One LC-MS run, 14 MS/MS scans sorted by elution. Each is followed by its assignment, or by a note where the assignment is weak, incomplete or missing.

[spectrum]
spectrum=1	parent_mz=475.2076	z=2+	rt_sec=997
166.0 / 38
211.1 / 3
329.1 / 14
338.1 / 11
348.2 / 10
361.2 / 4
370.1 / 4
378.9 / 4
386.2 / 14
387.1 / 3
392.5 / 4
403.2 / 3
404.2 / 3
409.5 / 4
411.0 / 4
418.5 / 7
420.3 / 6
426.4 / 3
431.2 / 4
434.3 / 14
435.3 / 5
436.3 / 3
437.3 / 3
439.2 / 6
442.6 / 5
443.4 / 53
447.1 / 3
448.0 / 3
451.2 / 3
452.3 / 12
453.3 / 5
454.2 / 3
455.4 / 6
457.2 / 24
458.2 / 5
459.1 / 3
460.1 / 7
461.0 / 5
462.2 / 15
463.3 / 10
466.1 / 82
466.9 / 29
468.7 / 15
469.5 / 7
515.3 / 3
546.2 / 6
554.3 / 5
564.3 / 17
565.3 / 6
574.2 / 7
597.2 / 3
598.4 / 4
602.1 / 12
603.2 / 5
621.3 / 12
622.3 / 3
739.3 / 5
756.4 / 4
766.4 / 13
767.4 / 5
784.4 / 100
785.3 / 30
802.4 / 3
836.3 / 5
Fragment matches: 166.0 = y1 +M(ox), 329.1 = y2 +Y, 386.2 = y3 +G, 515.3 = y4 +E, 602.1 = y5 +S, 739.3 = y6 +H, 836.3 = y7 +P, 211.1 = b2 +LP, 348.2 = b3 +H, 564.3 = b5 +SE, 621.3 = b6 +G, 784.4 = b7 +Y, 546.2 = b5-H2O, 766.4 = b7-H2O, 756.4 = a7, 466.1 = precursor-H2O++, 387.1 = y3 iso1, 565.3 = b5 iso1, 622.3 = b6 iso1, 767.4 = b7-H2O iso1, 785.3 = b7 iso1
Interpretation: LPHSEGYM(ox) [99%]
PTMs: oxidation on M8
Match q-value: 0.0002
Precursor neutral mass: 948.401 Da
Order taken from the database: none

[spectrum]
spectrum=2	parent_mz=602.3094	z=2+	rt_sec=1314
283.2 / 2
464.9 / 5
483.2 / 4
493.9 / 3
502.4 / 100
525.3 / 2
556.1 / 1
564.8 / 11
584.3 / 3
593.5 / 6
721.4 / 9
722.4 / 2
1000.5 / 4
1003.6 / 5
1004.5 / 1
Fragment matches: 525.3 = y5, 721.4 = y7 +PV, 1003.6 = y10 +PGQ, 502.4 = y10++, 483.2 = b5, 1000.5 = b10, 564.8 = b11++ +Q, 593.5 = precursor-H2O++, 722.4 = y7 iso1, 1004.5 = y10 iso1
Interpretation: AEPGQPVHALQG [90%]
PTMs: none
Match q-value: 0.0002
Precursor neutral mass: 1202.604 Da
Order taken from the database: A1-E2, P3-Q5, P6-V7, H8-L10

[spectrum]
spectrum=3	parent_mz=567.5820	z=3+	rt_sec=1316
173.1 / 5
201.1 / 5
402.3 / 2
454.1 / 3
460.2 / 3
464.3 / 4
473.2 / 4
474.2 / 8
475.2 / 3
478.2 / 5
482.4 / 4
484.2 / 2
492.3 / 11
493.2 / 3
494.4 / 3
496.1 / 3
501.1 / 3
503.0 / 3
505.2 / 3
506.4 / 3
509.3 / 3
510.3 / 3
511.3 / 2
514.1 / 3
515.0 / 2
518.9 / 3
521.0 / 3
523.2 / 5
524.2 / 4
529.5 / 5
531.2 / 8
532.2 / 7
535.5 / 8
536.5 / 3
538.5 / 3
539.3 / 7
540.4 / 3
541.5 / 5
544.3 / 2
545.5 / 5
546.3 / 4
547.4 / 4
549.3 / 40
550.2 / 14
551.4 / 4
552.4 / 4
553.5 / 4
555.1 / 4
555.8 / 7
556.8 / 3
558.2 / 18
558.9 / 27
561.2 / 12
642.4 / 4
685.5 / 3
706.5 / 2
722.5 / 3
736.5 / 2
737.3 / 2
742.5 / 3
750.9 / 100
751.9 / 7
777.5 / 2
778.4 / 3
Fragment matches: 402.3 = y4, 473.2 = y5 +A, 549.3 = y11++, 750.9 = y14++ +GC(cam)W, 201.1 = b2 +SL
Interpretation: SLGC(cam)WHGGEDEAAPSK [99%]
PTMs: carbamidomethylation on C4
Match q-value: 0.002
Precursor neutral mass: 1699.724 Da
Order taken from the database: S1-L2, G3-W5, H6-E11, A13-K16

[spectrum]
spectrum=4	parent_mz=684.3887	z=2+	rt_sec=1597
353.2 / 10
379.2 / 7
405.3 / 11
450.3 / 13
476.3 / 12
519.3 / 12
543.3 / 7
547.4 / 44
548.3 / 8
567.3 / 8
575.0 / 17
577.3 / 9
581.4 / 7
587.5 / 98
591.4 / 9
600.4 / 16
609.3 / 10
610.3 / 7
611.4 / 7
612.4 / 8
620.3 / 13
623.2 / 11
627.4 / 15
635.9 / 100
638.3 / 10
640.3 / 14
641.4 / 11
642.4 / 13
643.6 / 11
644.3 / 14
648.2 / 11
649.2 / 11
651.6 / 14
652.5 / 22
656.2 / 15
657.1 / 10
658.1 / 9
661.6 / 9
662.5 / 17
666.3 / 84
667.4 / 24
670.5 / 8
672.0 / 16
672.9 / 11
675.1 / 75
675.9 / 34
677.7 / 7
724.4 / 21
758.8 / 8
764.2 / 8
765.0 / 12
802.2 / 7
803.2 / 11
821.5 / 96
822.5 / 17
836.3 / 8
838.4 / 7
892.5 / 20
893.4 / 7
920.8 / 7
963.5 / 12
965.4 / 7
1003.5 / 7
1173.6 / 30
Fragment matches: 627.4 = y7, 724.4 = y8 +P, 821.5 = y9 +P, 892.5 = y10 +A, 963.5 = y11 +A, 1173.6 = y13 +PL, 587.5 = y13++, 635.9 = y14++ +P, 405.3 = b4, 476.3 = b5 +A, 547.4 = b6 +A, 644.3 = b7 +P, 838.4 = b9 +PP, 609.3 = y7-H2O, 519.3 = a6, 675.1 = precursor-H2O++, 548.3 = b6 iso1, 822.5 = y9 iso1, 893.4 = y10 iso1
Interpretation: PPPLAAPPPPGASAK [99%]
PTMs: none
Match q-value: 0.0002
Precursor neutral mass: 1366.763 Da
Order taken from the database: P3-L4, P10-K15

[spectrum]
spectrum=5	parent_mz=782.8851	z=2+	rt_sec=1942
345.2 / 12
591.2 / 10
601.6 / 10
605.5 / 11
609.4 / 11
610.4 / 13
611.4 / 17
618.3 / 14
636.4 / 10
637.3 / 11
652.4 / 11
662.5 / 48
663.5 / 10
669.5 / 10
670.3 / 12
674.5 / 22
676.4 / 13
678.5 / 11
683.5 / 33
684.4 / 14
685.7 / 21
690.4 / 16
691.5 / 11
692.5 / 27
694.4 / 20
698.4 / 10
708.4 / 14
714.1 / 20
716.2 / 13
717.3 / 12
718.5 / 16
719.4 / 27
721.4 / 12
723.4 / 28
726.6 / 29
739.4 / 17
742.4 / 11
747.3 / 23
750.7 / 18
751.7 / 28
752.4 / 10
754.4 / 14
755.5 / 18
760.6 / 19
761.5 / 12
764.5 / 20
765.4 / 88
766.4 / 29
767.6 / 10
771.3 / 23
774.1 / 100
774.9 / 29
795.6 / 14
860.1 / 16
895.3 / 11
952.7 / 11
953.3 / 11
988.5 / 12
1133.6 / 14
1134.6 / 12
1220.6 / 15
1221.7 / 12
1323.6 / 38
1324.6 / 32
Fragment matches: 345.2 = y2 +YY, 719.4 = y6, 1323.6 = y12, 726.6 = y13++ +Q, 1133.6 = b11, 1220.6 = b12 +S, 742.4 = b7-NH3, 683.5 = b13-H2O++, 662.5 = b6 or y12++, 774.1 = precursor-H2O++, 1134.6 = b11 iso1, 1221.7 = b12 iso1, 1324.6 = y12 iso1
Interpretation: LQPVHSPSSSLSYY [99%]
PTMs: none
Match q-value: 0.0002
Precursor neutral mass: 1563.756 Da
Order taken from the database: P3-S8, S9-L11

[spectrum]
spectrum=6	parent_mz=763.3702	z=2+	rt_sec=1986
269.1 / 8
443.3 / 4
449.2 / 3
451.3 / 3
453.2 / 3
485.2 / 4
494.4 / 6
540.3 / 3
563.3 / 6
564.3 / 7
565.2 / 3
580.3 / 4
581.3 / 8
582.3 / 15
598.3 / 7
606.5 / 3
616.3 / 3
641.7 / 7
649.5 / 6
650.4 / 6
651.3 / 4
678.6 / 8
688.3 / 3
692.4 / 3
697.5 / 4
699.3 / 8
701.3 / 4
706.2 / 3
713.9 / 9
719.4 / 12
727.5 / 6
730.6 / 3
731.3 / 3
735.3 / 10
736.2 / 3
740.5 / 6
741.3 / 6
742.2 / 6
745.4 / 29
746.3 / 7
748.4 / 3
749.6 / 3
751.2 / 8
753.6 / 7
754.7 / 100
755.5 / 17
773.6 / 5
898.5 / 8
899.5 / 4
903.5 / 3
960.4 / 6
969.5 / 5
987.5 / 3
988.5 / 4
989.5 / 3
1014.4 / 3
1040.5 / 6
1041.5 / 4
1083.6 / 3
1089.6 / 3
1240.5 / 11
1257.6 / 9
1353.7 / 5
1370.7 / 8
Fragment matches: 269.1 = y2 +IH, 485.2 = y4 +TD, 598.3 = y5 +I, 735.3 = y6 +H, 898.5 = y7 +Y, 969.5 = y8 +A, 1040.5 = y9 +A, 1041.5 = b9, 1257.6 = b11 +TD, 1370.7 = b12 +I, 580.3 = y5-H2O, 581.3 = y5-NH3, 540.3 = b5-NH3, 1240.5 = b11-NH3, 1353.7 = b12-NH3, 754.7 = precursor-H2O++, 736.2 = y6 iso1, 899.5 = y7 iso1
Interpretation: QDLEAAYHITDIH [99%]
PTMs: none
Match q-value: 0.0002
Precursor neutral mass: 1524.726 Da
Order taken from the database: Q1-E4, T10-D11

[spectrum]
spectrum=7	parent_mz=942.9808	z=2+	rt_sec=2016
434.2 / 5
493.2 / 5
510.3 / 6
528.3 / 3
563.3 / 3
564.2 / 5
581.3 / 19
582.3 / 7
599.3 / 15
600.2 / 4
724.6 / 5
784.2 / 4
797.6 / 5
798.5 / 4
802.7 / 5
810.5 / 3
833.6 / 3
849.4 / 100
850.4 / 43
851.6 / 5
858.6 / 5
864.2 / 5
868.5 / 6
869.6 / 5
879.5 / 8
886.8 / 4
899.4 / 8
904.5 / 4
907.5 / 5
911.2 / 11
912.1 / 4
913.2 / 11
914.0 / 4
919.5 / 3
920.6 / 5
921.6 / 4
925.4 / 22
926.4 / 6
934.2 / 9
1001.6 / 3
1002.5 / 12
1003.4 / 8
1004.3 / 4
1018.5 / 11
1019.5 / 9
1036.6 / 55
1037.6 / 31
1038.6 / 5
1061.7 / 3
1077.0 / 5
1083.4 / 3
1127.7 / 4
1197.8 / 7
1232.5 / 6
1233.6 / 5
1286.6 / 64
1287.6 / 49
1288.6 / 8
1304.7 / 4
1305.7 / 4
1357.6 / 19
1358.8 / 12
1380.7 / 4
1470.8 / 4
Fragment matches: 849.4 = y9, 1061.7 = y11 +LV, 1286.6 = y13 +PQ, 1357.6 = y14 +A, 1470.8 = y15 +L, 907.5 = y19++, 528.3 = b6, 599.3 = b7 +A, 1036.6 = b11, 1304.7 = b14 +PGN, 563.3 = y6-H2O, 564.2 = y6-NH3, 510.3 = b6-H2O, 919.5 = b10-H2O, 1018.5 = b11-H2O, 581.3 = y6 or b7-H2O, 934.2 = precursor-H2O++, 600.2 = b7 iso1, 850.4 = y9 iso1, 1037.6 = b11 iso1, 1287.6 = y13 iso1, 1305.7 = b14 iso1, 1358.8 = y14 iso1
Interpretation: ASQGALAPQLVPGNPAGHAE [99%]
PTMs: none
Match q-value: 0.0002
Precursor neutral mass: 1883.947 Da
Order taken from the database: S2-A5, P8-Q9, L10-V11, P12-N14, P15-E20

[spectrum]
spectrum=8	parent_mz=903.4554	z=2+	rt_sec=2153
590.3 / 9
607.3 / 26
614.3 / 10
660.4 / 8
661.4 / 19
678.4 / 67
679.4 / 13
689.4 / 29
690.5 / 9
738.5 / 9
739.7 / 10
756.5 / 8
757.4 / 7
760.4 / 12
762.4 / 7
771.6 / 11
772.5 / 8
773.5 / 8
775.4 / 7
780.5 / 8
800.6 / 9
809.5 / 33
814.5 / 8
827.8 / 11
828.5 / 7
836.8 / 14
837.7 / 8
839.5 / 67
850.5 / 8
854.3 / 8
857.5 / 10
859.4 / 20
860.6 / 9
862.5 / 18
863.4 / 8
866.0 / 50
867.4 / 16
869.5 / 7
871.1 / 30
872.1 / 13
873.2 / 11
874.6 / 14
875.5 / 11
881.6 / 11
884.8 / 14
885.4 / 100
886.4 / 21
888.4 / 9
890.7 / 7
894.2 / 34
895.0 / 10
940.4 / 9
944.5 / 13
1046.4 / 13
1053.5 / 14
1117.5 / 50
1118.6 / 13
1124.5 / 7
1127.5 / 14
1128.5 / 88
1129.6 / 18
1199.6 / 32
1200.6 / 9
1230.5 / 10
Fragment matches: 689.4 = y8, 760.4 = y9 +A, 944.5 = y11 +PS, 1128.5 = y13 +PS, 1199.6 = y14 +A, 607.3 = b6, 678.4 = b7 +A, 775.4 = b8 +P, 862.5 = b9 +S, 1117.5 = b12 +PSA, 590.3 = b6-NH3, 660.4 = b7-H2O, 661.4 = b7-NH3, 894.2 = precursor-H2O++, 679.4 = b7 iso1, 690.5 = y8 iso1, 863.4 = b9 iso1, 1118.6 = b12 iso1, 1129.6 = y13 iso1, 1200.6 = y14 iso1
Interpretation: QGPNPLAPSPSAPSTSAGLG [90%]
PTMs: none
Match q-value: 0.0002
Precursor neutral mass: 1804.896 Da
Order taken from the database: Q1-L6, P10-S11, P13-G20

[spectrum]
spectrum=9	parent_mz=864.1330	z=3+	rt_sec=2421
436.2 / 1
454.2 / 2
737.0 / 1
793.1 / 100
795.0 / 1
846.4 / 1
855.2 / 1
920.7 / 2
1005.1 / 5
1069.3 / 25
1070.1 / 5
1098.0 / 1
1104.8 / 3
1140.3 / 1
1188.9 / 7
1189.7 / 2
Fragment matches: 793.1 = y7
Interpretation: NEILSQSAVQVLVGAAESFGEKKGK as its M+1 isotope [50%] / N(deam)EILSQSAVQVLVGAAESFGEKKGK [5%]
Precursor neutral mass: 2589.377 Da (M+1 peak)

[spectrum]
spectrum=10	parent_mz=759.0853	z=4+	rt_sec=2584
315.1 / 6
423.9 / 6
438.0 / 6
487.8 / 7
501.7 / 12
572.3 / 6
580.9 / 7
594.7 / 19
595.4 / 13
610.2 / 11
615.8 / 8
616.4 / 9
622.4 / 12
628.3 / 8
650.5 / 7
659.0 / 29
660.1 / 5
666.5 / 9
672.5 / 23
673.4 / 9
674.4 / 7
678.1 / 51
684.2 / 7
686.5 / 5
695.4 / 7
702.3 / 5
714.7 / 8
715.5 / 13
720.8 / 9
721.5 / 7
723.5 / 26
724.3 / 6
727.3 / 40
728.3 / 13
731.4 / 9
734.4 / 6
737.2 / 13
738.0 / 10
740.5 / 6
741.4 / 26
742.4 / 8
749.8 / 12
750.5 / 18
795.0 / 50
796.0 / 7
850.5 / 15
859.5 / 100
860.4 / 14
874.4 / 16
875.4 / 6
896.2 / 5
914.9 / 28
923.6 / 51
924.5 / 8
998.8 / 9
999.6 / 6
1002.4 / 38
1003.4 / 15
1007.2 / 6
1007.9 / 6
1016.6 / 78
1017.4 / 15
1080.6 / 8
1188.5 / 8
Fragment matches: 734.4 = y6, 622.4 = y11++, 737.2 = y13++ +ET, 795.0 = y14++ +D, 859.5 = y15++ +E, 923.6 = y16++ +Q, 1016.6 = y17++ +W, 678.1 = y17+++, 1080.6 = y18++ +Q, 720.8 = y18+++, 628.3 = b5, 727.3 = b6 +V, 874.4 = b7 +F, 1002.4 = b8 +Q, 501.7 = b8++, 1188.5 = b9 +W, 594.7 = b9++, 659.0 = b10++ +Q, 723.5 = b11++ +E, 850.5 = y15-H2O++, 728.3 = b6 iso1, 875.4 = b7 iso1, 1003.4 = b8 iso1
Interpretation: DIHDFVFQWQEDETN(deam)GHEAPM(ox)TEIK [80%]
Precursor neutral mass: 3032.312 Da

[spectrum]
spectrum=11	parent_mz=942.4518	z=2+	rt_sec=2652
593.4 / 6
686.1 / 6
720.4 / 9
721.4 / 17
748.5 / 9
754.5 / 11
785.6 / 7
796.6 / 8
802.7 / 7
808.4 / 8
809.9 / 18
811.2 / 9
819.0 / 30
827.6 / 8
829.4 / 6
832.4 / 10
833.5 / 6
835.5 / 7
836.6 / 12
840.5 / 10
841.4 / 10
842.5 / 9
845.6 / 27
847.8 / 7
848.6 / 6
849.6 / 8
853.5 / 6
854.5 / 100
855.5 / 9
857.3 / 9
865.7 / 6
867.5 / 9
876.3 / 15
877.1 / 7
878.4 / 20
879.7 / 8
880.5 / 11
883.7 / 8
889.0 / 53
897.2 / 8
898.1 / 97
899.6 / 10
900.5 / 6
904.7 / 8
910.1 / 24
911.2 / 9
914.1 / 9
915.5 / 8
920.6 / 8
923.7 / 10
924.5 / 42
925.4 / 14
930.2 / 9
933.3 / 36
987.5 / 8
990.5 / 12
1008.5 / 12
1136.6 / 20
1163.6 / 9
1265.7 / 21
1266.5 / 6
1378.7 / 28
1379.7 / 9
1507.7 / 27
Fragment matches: 748.5 = y7, 1163.6 = y11, 835.5 = y15++, 593.4 = b5, 721.4 = b6 +Q, 808.4 = b7 +S, 1008.5 = b9 +SL, 1136.6 = b10 +Q, 1265.7 = b11 +E, 1378.7 = b12 +L, 1507.7 = b13 +E, 754.5 = b13++, 854.5 = b15++ +EA, 898.1 = b16++ +S, 878.4 = b8-NH3, 990.5 = b9-H2O, 889.0 = b16-H2O++, 933.3 = precursor-H2O++, 1266.5 = b11 iso1, 1379.7 = b12 iso1
Interpretation: DVQHLQSSLQELEEASA [99%]
PTMs: none
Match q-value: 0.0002
Precursor neutral mass: 1882.889 Da
Order taken from the database: D1-V2, Q3-L5, S8-L9, E14-A15

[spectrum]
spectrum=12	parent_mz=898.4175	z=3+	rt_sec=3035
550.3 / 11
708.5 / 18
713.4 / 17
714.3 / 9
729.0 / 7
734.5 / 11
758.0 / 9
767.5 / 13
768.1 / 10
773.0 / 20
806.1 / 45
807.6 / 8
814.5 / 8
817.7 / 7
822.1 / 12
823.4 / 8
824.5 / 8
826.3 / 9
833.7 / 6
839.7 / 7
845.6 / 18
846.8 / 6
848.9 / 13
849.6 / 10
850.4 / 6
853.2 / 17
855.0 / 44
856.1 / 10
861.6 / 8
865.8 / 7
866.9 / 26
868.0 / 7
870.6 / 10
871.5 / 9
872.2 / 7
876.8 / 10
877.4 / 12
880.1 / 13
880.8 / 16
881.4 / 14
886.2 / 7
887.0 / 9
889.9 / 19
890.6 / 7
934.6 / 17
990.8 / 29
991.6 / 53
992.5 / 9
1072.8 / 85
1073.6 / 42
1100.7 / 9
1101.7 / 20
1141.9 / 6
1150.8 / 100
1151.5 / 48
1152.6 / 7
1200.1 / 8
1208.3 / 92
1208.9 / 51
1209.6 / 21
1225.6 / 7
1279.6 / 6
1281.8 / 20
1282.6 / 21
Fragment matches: 550.3 = y5, 713.4 = y6 +Y, 826.3 = y7 +L, 708.5 = b12++, 773.0 = b13++ +E, 853.2 = b14++ +C(cam), 934.6 = b15++ +Y, 990.8 = b16++ +L, 1072.8 = b17++ +Y, 1150.8 = b19++ +GV, 767.5 = b19+++, 1208.3 = b20++ +D, 806.1 = b20+++, 1281.8 = b21++ +F, 855.0 = b21+++, 714.3 = y6 iso1
Interpretation: THVRTQNSENTFEC(cam)YLYGVDFL [90%]
PTMs: carbamidomethylation on C14
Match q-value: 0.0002
Precursor neutral mass: 2692.231 Da
Order taken from the database: T1-F12, G18-V19

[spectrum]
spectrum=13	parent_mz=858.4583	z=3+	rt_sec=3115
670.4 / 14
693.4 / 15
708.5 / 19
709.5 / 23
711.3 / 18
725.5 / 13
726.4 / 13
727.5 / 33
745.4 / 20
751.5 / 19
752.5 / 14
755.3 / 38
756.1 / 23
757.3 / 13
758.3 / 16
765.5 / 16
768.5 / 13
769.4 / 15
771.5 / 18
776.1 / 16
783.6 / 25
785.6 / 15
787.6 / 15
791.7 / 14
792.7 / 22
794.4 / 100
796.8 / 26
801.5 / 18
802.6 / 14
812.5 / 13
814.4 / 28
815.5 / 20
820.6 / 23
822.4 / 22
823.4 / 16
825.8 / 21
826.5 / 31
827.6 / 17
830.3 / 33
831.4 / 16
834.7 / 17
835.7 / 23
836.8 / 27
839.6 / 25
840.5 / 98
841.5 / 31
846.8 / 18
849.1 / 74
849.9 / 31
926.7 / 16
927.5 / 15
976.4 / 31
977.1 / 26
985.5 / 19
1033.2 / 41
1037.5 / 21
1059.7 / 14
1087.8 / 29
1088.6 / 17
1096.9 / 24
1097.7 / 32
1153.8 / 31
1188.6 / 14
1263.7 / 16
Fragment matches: no assignments
Interpretation: no confident match
Precursor neutral mass: 2572.353 Da

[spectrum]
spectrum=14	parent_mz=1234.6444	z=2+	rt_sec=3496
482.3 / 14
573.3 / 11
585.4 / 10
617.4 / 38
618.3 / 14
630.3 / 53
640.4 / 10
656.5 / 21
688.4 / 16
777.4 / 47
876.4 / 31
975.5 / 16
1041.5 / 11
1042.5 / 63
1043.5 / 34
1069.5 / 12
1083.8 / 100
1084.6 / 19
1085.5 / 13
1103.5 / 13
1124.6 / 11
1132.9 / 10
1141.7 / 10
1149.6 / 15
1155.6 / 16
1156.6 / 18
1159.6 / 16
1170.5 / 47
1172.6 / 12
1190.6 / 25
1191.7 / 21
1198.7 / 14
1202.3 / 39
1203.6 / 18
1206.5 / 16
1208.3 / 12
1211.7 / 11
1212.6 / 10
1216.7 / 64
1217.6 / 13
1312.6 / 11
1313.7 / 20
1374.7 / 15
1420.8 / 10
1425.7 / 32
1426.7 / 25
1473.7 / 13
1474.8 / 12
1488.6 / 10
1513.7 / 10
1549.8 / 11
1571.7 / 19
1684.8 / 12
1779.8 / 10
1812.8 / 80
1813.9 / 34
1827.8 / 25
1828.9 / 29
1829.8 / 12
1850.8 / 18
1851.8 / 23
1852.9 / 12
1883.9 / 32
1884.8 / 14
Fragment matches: 1041.5 = y10, 1374.7 = y12 +M(ox)W, 1473.7 = y13 +V, 1812.8 = y16 +PLE, 1883.9 = y17 +A, 585.4 = b5, 1513.7 = a13, 656.5 = y6 or b6, 1474.8 = y13 iso1, 1813.9 = y16 iso1, 1884.8 = y17 iso1
Interpretation: MVQLIAPLEVM(ox)WNEAADLKPLA [45%] / DQIEVAKLDGSLRTTLIAGAMEH [5%]
Precursor neutral mass: 2467.274 Da

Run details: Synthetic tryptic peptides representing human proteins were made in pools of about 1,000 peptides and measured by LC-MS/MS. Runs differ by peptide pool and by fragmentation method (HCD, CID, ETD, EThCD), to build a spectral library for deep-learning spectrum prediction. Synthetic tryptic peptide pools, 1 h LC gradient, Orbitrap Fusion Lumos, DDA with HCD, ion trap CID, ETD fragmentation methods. Recorded for this sample: run type: standard; material: synthetic tryptic peptide pool. Fragmentation mode: CID. Fragment masses are of low resolution, good to about 0.5 m/z. Origin: chemical peptide synthesis.